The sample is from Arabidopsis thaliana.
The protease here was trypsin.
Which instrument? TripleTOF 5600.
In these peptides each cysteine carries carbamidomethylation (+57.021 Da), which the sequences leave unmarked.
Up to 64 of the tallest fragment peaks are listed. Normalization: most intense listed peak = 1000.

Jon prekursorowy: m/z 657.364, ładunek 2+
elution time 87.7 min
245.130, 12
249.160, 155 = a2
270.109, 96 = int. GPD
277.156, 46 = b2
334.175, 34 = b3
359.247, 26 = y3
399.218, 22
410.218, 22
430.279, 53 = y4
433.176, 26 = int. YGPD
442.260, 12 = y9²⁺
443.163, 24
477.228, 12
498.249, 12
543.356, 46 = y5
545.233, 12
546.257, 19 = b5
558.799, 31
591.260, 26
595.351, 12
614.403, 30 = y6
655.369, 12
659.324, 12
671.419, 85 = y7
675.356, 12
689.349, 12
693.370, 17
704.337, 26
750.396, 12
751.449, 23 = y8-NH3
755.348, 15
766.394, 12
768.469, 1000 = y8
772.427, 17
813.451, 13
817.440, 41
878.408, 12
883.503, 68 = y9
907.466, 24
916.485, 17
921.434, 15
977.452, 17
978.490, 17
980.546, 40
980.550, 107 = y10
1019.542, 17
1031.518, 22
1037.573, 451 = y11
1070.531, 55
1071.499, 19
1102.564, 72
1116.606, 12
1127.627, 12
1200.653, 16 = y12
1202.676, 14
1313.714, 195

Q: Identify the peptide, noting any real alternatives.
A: LYGPDPGALAALR
Assignment confidence: high, 99%
Competing matches: none

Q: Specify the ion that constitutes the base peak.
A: The ion at m/z 768.469 is y8, corresponding to the last 8 residues (PGALAALR), charge 1+.

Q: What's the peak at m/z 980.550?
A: The m/z 980.550 peak is y10, meaning the last 10 residues (PDPGALAALR), charge 1+.

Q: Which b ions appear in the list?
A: b2, b3 and b5.